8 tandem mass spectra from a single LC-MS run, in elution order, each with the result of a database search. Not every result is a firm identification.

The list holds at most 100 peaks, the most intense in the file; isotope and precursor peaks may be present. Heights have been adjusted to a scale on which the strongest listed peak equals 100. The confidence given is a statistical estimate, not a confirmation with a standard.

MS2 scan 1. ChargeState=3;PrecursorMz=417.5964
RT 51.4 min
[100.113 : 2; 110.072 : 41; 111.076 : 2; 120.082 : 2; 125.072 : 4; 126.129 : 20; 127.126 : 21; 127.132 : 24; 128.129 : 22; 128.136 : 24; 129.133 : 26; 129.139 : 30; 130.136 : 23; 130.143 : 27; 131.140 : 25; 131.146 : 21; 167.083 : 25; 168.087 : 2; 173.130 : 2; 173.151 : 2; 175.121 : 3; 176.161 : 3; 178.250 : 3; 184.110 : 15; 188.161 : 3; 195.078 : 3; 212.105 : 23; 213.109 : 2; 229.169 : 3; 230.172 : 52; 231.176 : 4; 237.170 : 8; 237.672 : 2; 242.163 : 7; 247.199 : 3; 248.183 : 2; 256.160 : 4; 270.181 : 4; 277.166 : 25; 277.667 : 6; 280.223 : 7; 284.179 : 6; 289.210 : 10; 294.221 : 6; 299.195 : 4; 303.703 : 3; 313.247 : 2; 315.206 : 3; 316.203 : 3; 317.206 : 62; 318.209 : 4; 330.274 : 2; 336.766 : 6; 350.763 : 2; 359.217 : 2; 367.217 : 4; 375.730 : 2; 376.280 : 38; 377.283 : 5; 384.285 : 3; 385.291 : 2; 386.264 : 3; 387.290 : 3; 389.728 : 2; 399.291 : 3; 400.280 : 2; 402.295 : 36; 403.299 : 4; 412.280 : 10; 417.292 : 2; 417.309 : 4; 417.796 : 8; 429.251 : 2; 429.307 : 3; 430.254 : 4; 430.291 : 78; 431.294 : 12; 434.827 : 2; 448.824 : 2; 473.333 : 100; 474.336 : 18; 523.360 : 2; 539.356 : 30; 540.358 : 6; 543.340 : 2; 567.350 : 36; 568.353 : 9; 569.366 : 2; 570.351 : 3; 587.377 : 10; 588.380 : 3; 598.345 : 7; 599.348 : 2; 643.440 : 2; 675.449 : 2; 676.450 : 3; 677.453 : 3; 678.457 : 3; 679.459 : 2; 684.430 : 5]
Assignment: (+229.16)-SIHPNPK(+229.16)
Est. probability: 98%
Mass error: +10.0 ppm; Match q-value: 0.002
Identified fragments: [(110.072, "imm(H)"), (111.076, "imm(H) isotope"), (126.129, "reporter"), (127.126, "reporter"), (127.132, "reporter"), (128.129, "reporter"), (128.136, "reporter"), (129.133, "reporter"), (129.139, "reporter"), (130.136, "reporter"), (130.143, "reporter"), (131.140, "reporter"), (131.146, "reporter"), (184.110, "int PN-CO"), (212.105, "int PN"), (213.109, "int PN isotope"), (230.172, "whole tag"), (231.176, "whole tag isotope"), (237.170, "y2++"), (237.672, "y2++ isotope"), (284.179, "b3++"), (289.210, "a1"), (317.206, "b1"), (318.209, "b1 isotope"), (376.280, "y1"), (377.283, "y1 isotope"), (389.728, "b5++"), (402.295, "a2"), (403.299, "a2 isotope"), (412.280, "b2-H2O"), (429.251, "b6-H2O++"), (430.291, "b2"), (431.294, "b2 isotope"), (473.333, "y2"), (474.336, "y2 isotope"), (539.356, "a3"), (540.358, "a3 isotope"), (567.350, "b3"), (568.353, "b3 isotope"), (569.366, "y3-H2O"), (570.351, "y3-NH3"), (587.377, "y3"), (588.380, "y3 isotope"), (684.430, "y4")]

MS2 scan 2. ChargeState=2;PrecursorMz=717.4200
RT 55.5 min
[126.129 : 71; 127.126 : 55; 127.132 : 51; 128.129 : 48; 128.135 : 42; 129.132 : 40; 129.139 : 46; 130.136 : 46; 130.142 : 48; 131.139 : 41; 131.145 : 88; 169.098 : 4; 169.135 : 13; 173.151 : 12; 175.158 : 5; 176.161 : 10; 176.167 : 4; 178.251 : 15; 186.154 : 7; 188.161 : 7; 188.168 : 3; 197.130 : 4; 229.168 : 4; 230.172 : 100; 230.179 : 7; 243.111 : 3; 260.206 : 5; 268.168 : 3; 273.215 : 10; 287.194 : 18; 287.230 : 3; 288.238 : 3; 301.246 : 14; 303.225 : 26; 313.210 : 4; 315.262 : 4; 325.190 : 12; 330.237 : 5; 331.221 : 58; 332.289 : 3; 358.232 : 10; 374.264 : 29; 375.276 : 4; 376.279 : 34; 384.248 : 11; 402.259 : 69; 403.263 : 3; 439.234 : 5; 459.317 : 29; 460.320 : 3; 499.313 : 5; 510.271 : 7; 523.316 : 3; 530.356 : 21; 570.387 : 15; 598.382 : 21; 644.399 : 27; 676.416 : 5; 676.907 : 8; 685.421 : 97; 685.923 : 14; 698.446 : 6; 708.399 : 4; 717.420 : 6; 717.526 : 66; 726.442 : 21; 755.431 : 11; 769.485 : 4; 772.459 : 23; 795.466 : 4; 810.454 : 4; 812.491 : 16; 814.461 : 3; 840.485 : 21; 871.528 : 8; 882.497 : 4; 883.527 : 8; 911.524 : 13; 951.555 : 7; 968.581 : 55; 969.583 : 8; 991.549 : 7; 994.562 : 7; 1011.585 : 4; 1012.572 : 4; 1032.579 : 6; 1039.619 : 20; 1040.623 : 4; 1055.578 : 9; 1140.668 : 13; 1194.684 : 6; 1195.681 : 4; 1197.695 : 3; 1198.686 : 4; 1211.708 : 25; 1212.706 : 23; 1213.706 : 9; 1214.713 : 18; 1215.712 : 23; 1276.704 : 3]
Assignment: (+229.16)-TAPVQNAM(+15.99)K(+229.16)
Est. probability: 99%
Mass error: +9.8 ppm; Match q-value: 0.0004
Identified fragments: [(126.129, "reporter"), (127.126, "reporter"), (127.132, "reporter"), (128.129, "reporter"), (128.135, "reporter"), (129.132, "reporter"), (129.139, "reporter"), (130.136, "reporter"), (130.142, "reporter"), (131.139, "reporter"), (131.145, "reporter"), (230.172, "whole tag"), (268.168, "int APV"), (303.225, "a1"), (325.190, "int PVQ"), (331.221, "b1"), (374.264, "a2"), (376.279, "y1"), (384.248, "b2-H2O"), (402.259, "b2"), (403.263, "b2 isotope"), (439.234, "int PVQN"), (459.317, "y2-CH4SO"), (460.320, "y2-CH4SO isotope"), (499.313, "b3"), (510.271, "int PVQNA"), (523.316, "y2"), (530.356, "y3-CH4SO"), (570.387, "a4"), (598.382, "b4"), (644.399, "y4-CH4SO"), (685.421, "prec-CH4SO++"), (685.923, "prec-CH4SO++ isotope"), (698.446, "a5"), (708.399, "y4"), (717.420, "prec++"), (726.442, "b5"), (772.459, "y5-CH4SO"), (812.491, "a6"), (840.485, "b6"), (871.528, "y6-CH4SO"), (883.527, "a7"), (911.524, "b7"), (968.581, "y7-CH4SO"), (969.583, "y7-CH4SO isotope"), (994.562, "b8-CH4SO"), (1032.579, "y7"), (1039.619, "y8-CH4SO"), (1040.623, "y8-CH4SO isotope")]

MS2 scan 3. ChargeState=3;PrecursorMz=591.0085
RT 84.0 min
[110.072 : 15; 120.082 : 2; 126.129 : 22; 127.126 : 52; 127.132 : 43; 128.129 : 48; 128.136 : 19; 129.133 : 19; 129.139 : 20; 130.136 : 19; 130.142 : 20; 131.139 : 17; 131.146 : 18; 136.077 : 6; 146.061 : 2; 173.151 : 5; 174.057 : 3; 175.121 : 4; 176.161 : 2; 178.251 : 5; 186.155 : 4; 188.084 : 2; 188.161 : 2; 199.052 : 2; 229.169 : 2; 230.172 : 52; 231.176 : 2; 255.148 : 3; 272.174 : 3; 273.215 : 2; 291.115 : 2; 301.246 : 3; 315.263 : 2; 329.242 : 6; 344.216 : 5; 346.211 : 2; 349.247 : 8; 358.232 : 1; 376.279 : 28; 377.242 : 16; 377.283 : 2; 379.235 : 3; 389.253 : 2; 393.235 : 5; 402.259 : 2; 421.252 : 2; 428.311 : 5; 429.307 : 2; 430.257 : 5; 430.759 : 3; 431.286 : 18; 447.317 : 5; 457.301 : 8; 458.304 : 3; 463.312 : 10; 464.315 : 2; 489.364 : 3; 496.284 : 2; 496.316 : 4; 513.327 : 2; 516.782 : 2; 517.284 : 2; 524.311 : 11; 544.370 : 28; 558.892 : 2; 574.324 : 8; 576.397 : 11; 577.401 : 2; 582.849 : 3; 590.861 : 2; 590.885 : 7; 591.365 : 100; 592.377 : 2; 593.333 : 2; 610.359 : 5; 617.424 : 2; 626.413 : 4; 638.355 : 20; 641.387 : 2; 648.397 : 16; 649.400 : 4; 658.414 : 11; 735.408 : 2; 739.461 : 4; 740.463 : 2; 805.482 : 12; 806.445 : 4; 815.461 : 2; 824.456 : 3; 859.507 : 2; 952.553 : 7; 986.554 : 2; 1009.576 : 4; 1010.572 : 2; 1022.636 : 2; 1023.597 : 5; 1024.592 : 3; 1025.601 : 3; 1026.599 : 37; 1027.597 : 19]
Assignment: (+229.16)-VVYGHGW(+3.99)YLSK(+229.16)
Est. probability: 90%
Mass error: +9.4 ppm; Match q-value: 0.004
Identified fragments: [(110.072, "imm(H)"), (126.129, "reporter"), (127.126, "reporter"), (127.132, "reporter"), (128.129, "reporter"), (128.136, "reporter"), (129.133, "reporter"), (129.139, "reporter"), (130.136, "reporter"), (130.142, "reporter"), (131.139, "reporter"), (131.146, "reporter"), (136.077, "imm(Y)"), (230.172, "whole tag"), (231.176, "whole tag isotope"), (301.246, "a1"), (329.242, "b1"), (376.279, "y1"), (377.283, "y1 isotope"), (393.235, "b5++"), (428.311, "b2"), (463.312, "y2"), (464.315, "y2 isotope"), (516.782, "b7++"), (517.284, "b7++ isotope"), (576.397, "y3"), (577.401, "y3 isotope"), (648.397, "b4"), (649.400, "b4 isotope"), (739.461, "y4"), (740.463, "y4 isotope"), (986.554, "y6")]

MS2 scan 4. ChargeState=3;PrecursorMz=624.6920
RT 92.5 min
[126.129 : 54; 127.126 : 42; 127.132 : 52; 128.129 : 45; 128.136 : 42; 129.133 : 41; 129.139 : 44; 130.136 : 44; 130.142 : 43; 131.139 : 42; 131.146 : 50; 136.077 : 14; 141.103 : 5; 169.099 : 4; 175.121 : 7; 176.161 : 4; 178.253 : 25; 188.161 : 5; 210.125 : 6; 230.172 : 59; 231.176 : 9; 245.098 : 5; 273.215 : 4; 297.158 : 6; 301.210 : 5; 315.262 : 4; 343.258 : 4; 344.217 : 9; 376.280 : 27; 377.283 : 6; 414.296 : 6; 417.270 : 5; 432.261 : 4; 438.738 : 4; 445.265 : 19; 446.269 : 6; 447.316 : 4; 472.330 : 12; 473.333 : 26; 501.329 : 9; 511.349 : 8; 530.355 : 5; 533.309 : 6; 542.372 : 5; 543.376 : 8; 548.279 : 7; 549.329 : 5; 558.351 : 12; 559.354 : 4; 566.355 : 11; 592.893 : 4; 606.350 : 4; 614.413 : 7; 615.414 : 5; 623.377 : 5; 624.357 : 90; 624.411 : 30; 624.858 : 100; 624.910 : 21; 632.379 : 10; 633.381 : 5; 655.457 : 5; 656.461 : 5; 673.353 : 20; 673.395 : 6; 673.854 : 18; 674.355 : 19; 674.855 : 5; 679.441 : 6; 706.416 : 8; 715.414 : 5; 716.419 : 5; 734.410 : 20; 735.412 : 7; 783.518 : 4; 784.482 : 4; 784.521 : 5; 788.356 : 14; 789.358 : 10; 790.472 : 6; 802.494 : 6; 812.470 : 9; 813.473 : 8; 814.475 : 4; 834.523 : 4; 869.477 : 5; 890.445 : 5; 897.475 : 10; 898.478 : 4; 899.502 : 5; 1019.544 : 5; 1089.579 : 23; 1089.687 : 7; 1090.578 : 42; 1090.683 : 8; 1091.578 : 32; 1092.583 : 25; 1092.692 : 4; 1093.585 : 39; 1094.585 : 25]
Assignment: (+229.16)-VYGGQYPAQIW(+3.99)K(+229.16)
Est. probability: 90%
Mass error: +10.4 ppm; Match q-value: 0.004
Identified fragments: [(126.129, "reporter"), (127.126, "reporter"), (127.132, "reporter"), (128.129, "reporter"), (128.136, "reporter"), (129.133, "reporter"), (129.139, "reporter"), (130.136, "reporter"), (130.142, "reporter"), (131.139, "reporter"), (131.146, "reporter"), (136.077, "imm(Y)"), (230.172, "whole tag"), (231.176, "whole tag isotope"), (376.280, "y1"), (377.283, "y1 isotope"), (549.329, "b3"), (566.355, "y2"), (606.350, "b4"), (679.441, "y3"), (706.416, "a5"), (734.410, "b5"), (735.412, "b5 isotope"), (790.472, "y4-NH3"), (869.477, "a6"), (897.475, "b6"), (898.478, "b6 isotope")]

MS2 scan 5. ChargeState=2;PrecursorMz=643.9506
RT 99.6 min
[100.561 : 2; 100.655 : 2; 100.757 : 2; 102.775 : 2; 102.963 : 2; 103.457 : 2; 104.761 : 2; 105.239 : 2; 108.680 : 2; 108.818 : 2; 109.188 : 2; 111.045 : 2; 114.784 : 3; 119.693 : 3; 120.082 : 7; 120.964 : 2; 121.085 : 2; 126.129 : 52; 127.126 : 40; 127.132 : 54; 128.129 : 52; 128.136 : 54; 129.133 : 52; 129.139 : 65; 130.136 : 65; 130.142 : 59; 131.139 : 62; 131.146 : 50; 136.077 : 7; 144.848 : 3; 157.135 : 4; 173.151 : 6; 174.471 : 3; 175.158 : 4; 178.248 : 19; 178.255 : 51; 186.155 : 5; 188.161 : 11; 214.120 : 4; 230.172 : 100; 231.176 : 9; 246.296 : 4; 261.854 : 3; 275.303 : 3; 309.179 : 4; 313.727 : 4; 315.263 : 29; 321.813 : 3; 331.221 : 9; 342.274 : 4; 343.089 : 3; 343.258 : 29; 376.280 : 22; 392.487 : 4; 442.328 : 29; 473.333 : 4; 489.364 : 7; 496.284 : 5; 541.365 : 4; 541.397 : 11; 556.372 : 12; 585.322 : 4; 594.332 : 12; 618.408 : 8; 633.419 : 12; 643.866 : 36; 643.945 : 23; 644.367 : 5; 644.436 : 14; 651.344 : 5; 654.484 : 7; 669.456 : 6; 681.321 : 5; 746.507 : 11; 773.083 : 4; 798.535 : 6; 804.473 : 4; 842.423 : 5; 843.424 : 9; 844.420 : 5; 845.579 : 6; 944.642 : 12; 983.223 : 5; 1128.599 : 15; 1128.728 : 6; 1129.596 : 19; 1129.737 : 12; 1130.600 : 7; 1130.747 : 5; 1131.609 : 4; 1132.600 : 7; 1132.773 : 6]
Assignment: (+229.16)-IVVIGSLK(+229.16)
Est. probability: 99%
Mass error: +9.9 ppm; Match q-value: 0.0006
Identified fragments: [(126.129, "reporter"), (127.126, "reporter"), (127.132, "reporter"), (128.129, "reporter"), (128.136, "reporter"), (129.133, "reporter"), (129.139, "reporter"), (130.136, "reporter"), (130.142, "reporter"), (131.139, "reporter"), (131.146, "reporter"), (230.172, "whole tag"), (231.176, "whole tag isotope"), (315.263, "a1"), (343.258, "b1"), (376.280, "y1"), (442.328, "b2"), (489.364, "y2"), (541.397, "b3"), (633.419, "y4"), (654.484, "b4"), (746.507, "y5"), (798.535, "b6"), (845.579, "y6"), (944.642, "y7")]

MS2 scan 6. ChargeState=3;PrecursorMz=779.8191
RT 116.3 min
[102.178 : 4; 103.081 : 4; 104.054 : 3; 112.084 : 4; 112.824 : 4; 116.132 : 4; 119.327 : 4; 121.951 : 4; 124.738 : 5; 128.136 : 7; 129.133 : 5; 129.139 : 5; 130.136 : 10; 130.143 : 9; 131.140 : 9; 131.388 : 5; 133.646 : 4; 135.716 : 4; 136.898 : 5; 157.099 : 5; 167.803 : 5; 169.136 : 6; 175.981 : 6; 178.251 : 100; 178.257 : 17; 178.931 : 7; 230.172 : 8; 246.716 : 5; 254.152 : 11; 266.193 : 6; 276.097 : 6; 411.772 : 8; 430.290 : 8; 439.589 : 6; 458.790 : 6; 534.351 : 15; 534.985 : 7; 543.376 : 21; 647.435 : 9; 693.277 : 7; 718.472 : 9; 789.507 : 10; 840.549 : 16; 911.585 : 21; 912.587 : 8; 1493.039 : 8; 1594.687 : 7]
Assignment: (+229.16)-LSIPVTAPVGVGQ(+0.98)VAAISAK(+229.16)
Est. probability: 80%
Other candidates: (+229.16)-LSIPVTAPVGVGQVAAISAK(+229.16) via the M+1 peak, probability 10%
A deamidated peptide is hard to tell from a heavier isotope of the unmodified one.
Identified fragments (top candidate): [(128.136, "reporter"), (129.133, "reporter"), (129.139, "reporter"), (130.136, "reporter"), (130.143, "reporter"), (131.140, "reporter"), (230.172, "whole tag"), (254.152, "int PVG"), (430.290, "b2"), (534.351, "y3"), (543.376, "b3"), (647.435, "y4"), (718.472, "y5"), (789.507, "y6"), (840.549, "b6"), (911.585, "b7"), (912.587, "b7 isotope")]

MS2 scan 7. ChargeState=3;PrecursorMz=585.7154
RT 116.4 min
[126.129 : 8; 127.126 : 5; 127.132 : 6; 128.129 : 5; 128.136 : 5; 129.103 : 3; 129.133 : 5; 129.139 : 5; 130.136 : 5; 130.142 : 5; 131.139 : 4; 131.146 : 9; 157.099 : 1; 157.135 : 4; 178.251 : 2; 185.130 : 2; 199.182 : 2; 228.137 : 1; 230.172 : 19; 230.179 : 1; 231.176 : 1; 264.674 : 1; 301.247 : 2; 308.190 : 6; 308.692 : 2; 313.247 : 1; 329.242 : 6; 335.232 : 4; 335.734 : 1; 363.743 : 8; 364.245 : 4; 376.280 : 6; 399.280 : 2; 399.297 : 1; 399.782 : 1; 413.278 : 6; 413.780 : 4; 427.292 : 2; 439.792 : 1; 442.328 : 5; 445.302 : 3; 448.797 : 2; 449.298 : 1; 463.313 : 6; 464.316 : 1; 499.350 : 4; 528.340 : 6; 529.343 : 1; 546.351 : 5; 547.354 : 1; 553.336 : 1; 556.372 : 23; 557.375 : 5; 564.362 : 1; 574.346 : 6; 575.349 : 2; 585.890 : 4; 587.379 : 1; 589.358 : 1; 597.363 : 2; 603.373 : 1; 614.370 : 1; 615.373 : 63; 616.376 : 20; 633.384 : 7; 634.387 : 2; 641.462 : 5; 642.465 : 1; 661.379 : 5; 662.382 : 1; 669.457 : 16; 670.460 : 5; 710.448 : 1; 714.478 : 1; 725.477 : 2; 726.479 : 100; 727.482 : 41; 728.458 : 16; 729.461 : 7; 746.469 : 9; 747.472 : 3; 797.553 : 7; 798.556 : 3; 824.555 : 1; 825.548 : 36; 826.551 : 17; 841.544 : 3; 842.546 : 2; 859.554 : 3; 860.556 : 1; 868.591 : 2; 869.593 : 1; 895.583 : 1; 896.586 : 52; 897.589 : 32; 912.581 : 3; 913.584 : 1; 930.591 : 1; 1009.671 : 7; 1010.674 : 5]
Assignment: (+229.16)-VLGGLGVAILST(-18.01)SK(+229.16)
Est. probability: 50%
Other candidates: (+229.16)-VLGGLGVAILS(-18.01)TSK(+229.16), probability 20%; (+229.16)-VLGGLGVAILSTS(-18.01)K(+229.16), probability 20%
The fragments leave the site open.
Identified fragments (top candidate): [(126.129, "reporter"), (127.126, "reporter"), (127.132, "reporter"), (128.129, "reporter"), (128.136, "reporter"), (129.103, "int GV-CO"), (129.133, "reporter"), (129.139, "reporter"), (130.136, "reporter"), (130.142, "reporter"), (131.139, "reporter"), (131.146, "reporter"), (157.099, "int GV"), (157.135, "int AI-CO"), (185.130, "int AI"), (228.137, "int LGG"), (230.172, "whole tag"), (231.176, "whole tag isotope"), (264.674, "y3-H2O++"), (301.247, "a1"), (308.190, "y4-H2O++"), (308.692, "y4-H2O++ isotope"), (329.242, "b1"), (376.280, "y1"), (442.328, "b2"), (445.302, "y2-H2O"), (463.313, "y2"), (464.316, "y2 isotope"), (499.350, "b3"), (528.340, "y3-H2O"), (529.343, "y3-H2O isotope"), (546.351, "y3"), (547.354, "y3 isotope"), (556.372, "b4"), (557.375, "b4 isotope"), (615.373, "y4-H2O"), (616.376, "y4-H2O isotope"), (633.384, "y4"), (634.387, "y4 isotope"), (641.462, "a5"), (642.465, "a5 isotope"), (669.457, "b5"), (670.460, "b5 isotope"), (726.479, "b6"), (727.482, "b6 isotope"), (728.458, "y5-H2O"), (729.461, "y5-H2O isotope"), (746.469, "y5"), (747.472, "y5 isotope"), (797.553, "a7"), (798.556, "a7 isotope"), (825.548, "b7"), (826.551, "b7 isotope"), (841.544, "y6-H2O"), (842.546, "y6-H2O isotope"), (859.554, "y6"), (860.556, "y6 isotope"), (868.591, "a8"), (869.593, "a8 isotope"), (896.586, "b8"), (897.589, "b8 isotope"), (912.581, "y7-H2O"), (913.584, "y7-H2O isotope"), (930.591, "y7"), (1009.671, "b9"), (1010.674, "b9 isotope")]

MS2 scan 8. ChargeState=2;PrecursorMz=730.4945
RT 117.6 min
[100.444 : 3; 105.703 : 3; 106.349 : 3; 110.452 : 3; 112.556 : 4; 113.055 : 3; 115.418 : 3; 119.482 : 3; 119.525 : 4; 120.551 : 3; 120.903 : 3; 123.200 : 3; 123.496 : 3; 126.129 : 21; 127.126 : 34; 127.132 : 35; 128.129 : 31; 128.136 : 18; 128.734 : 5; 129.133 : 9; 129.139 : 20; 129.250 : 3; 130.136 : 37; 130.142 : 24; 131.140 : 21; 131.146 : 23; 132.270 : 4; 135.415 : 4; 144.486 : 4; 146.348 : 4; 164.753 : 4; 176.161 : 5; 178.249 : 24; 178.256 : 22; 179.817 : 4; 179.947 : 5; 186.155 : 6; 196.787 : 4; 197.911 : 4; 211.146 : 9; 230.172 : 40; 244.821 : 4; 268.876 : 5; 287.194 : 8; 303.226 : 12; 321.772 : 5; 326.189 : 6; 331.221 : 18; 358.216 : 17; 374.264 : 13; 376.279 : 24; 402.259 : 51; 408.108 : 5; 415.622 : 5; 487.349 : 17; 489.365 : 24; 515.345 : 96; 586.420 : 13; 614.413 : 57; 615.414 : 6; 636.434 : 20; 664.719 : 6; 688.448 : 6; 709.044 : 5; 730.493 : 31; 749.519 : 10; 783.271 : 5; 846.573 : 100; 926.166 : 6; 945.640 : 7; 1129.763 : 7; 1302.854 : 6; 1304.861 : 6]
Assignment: (+229.16)-TALVPLFLK(+229.16)
Est. probability: 99%
Mass error: +11.3 ppm; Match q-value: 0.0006
Identified fragments: [(126.129, "reporter"), (127.126, "reporter"), (127.132, "reporter"), (128.129, "reporter"), (128.136, "reporter"), (129.133, "reporter"), (129.139, "reporter"), (130.136, "reporter"), (130.142, "reporter"), (131.140, "reporter"), (131.146, "reporter"), (211.146, "int PL"), (230.172, "whole tag"), (303.226, "a1"), (331.221, "b1"), (358.216, "int PLF"), (374.264, "a2"), (376.279, "y1"), (402.259, "b2"), (487.349, "a3"), (489.365, "y2"), (515.345, "b3"), (586.420, "a4"), (614.413, "b4"), (615.414, "b4 isotope"), (636.434, "y3"), (730.493, "prec++"), (749.519, "y4"), (846.573, "y5"), (945.640, "y6"), (1129.763, "y8")]

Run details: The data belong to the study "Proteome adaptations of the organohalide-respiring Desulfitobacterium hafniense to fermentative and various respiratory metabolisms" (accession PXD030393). The biological source of the sample is Desulfitobacterium hafniense DCB-2. Experimental condition: strain: DCB-2; material: cells; extract: OFF-Gel peptide fraction; fraction: 12. enzyme=trypsin. Note that the data were acquired on Orbitrap Fusion Lumos with HCD fragmentation.